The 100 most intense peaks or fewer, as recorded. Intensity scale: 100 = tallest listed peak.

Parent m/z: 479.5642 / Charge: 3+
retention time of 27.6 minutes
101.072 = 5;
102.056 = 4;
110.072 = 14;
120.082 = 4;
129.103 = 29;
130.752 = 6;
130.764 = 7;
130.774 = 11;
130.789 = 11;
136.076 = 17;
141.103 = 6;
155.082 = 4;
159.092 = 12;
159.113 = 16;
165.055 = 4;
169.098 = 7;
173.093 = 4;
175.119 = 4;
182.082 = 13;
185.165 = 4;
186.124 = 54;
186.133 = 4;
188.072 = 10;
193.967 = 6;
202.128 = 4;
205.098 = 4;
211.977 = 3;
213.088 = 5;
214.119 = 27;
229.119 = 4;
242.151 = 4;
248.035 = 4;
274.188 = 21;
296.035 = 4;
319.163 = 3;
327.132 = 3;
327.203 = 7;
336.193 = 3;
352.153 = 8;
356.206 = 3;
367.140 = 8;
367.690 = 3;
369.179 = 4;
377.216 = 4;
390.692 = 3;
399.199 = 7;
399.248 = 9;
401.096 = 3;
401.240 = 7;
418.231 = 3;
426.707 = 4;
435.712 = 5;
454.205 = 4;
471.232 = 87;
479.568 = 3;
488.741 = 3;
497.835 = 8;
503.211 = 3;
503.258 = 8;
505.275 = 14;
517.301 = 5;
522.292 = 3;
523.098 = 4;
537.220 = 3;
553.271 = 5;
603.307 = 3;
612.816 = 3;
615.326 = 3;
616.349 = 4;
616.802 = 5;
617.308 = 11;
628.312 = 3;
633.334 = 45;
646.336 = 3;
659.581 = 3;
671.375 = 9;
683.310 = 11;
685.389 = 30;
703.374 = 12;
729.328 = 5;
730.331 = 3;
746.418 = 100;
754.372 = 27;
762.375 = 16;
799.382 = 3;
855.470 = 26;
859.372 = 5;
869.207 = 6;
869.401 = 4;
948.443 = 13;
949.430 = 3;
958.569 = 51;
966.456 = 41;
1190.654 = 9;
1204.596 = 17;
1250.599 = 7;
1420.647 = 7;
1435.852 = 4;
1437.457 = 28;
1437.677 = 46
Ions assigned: 101.072 = immonium Q, 110.072 = immonium H, 159.092 = immonium W, 205.098 = y1, 356.206 = b3, 369.179 = y5-NH3²⁺, 454.205 = b4-NH3, 471.232 = b4, 479.568 = p³⁺, 488.741 = b8²⁺, 616.802 = b10²⁺, 617.308 = y4, 683.310 = b6, 754.372 = y5, 869.401 = y6, 948.443 = y7-H2O, 949.430 = y7-NH3, 966.456 = y7
ID: RAQDPDHRQQW
ID confidence: firm
PTMs: none
Molecular formula: C60H89N23O19
Share of listed intensity explained: 22%
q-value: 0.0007
Source protein: Ceramide transfer protein (CERT1, Q9Y5P4)
Observed mass: 1435.671 Da
Order not shown by the fragments: R1-Q3

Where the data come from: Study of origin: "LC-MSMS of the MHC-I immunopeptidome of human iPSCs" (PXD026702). Species sampled: Homo sapiens. No digest: the peptides were measured without adding a protease. Instrument for these spectra: Q Exactive HF.